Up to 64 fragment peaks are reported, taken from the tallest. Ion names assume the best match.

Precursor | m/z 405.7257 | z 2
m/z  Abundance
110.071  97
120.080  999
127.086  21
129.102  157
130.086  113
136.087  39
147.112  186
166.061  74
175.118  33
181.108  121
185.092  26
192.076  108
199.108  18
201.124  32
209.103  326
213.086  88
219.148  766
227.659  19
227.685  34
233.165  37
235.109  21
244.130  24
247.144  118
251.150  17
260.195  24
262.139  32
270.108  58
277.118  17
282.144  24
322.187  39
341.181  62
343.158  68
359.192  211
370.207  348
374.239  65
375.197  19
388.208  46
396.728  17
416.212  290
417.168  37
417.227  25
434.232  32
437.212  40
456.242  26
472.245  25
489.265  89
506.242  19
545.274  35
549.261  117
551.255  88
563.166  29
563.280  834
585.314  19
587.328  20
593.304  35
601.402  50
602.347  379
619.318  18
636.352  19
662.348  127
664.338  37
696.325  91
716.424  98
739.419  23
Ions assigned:
147.112 y1
260.195 y2
374.239 y3
489.265 y4
602.347 y5
370.207 y6^2
209.103 b2
322.187 b3
437.212 b4
551.255 b5
664.338 b6
129.102 y1-H2O
130.086 y1-NH3
181.108 a2
343.158 LDN internal
456.242 LDNL internal
110.071 imm H
Putative peptide: AHLDNLK
Est. probability: 0.99
Calculated monoisotopic mass: 809.4396 Da
Matched intensity: 31%
Backbone bonds with an ion: 6 of 6
Cleavage: one end was not made by the enzyme
Residues whose order the peaks leave open: none

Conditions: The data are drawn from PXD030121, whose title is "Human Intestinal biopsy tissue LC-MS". Biological source: Homo sapiens. Biopsy ground in liquid nitrogen, TCA/acetone precipitation, urea solubilisation, reduction/alkylation, trypsin digestion; EASY-nLC 1200 nanoflow LC, Orbitrap Exploris 480, label-free. The sample: material: colon biopsy tissue; clinical group: severe ulcerative colitis; treatment: none (no infliximab history). The proteins underwent trypsin digestion. Peptides were fragmented with HCD and the spectra were recorded on Orbitrap Exploris 480.